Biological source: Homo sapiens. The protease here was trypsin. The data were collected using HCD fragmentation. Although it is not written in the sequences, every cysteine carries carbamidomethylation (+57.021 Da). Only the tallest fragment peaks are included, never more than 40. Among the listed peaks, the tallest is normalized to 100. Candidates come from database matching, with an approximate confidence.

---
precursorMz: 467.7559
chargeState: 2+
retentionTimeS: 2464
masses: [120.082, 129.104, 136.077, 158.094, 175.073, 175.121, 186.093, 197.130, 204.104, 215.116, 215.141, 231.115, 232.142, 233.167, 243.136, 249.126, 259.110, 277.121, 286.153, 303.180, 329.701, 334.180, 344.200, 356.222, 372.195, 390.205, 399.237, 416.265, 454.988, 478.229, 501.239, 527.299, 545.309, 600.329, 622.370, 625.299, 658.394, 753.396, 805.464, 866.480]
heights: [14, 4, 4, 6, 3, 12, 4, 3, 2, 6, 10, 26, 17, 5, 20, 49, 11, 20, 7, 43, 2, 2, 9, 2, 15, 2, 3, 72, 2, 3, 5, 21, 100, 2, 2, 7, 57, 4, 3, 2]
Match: EFIQ[+0.9840]LAGR, probability 0.99
Mods: deamidation on Q4; Elemental formula: C42H67N11O13; Calculated monoisotopic mass: 933.4920 Da; Intensity explained: 82%; Cleavages seen: 7 of 7; Protein: Protein VAC14 homolog (VAC14, Q08AM6); Organism: Homo sapiens; Observed mass: 933.497 Da; Residues the ladder does not order: none
Interpreted peaks: 545.309 is y5 | 416.265 is y4 | 658.394 is y6 | 249.126 is a2 | 303.180 is y3 | 243.136 is int(IQ[+0.9840]) | 277.121 is b2 | 232.142 is y2 | 372.195 is b3-H2O | 120.082 is imm(F) | 175.121 is y1 | 259.110 is b2-H2O | 215.141 is int(IQ[+0.9840]-CO) | 286.153 is y3-NH3 | 158.094 is y1-NH3 | 215.116 is y2-NH3 | 501.239 is b4-H2O | 399.237 is y4-NH3 | 805.464 is y7 | 356.222 is int(IQ[+0.9840]L) | 390.205 is b3 | 329.701 is y6 2+